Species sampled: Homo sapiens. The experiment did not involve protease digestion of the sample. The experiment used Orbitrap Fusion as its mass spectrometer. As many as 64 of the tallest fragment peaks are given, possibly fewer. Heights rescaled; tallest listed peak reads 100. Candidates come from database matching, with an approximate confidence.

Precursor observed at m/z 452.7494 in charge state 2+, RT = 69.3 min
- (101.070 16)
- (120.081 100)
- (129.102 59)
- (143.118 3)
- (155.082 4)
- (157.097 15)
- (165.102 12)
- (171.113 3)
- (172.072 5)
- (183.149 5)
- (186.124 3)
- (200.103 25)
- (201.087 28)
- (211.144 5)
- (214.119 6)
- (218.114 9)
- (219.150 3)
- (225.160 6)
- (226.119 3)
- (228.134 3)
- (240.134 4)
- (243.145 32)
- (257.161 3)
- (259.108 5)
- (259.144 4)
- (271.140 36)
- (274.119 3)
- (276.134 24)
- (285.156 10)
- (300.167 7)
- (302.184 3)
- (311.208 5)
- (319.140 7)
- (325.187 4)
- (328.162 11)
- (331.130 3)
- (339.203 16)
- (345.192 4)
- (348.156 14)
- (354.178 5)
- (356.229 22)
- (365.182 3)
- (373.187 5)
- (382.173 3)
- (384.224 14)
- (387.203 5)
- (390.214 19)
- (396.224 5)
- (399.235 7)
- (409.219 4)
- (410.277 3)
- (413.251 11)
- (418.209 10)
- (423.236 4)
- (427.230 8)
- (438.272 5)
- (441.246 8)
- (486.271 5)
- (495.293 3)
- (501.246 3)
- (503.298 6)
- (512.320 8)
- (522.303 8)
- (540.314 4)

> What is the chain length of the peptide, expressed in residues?
Length: 10 residues.

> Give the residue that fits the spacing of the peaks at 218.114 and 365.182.
The gap is 147.068, which matches phenylalanine (F), residue mass 147.068.

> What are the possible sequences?
GVIGGGVFQA
Estimated confidence: 99%

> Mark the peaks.
101.07 imm(Q); 120.08 imm(F); 129.10 a2; 157.10 b2; 172.07 int(GGG); 200.10 y2-H2O; 201.09 y2-NH3; 214.12 int(GGV); 218.11 y2; 228.13 int(IGG); 271.14 int(GGGV); 285.16 int(IGGG); 348.16 y3-NH3; 356.23 a5; 365.18 y3; 384.22 b5; 413.25 a6; 423.24 b6-H2O; 441.25 b6; 512.32 a7; 522.30 b7-H2O; 540.31 b7

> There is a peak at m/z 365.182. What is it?
m/z 365.182, ion y3, the last 3 residues (FQA), charge 1+.

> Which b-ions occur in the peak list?
b2, b5, b6 and b7.

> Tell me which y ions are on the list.
y2 and y3.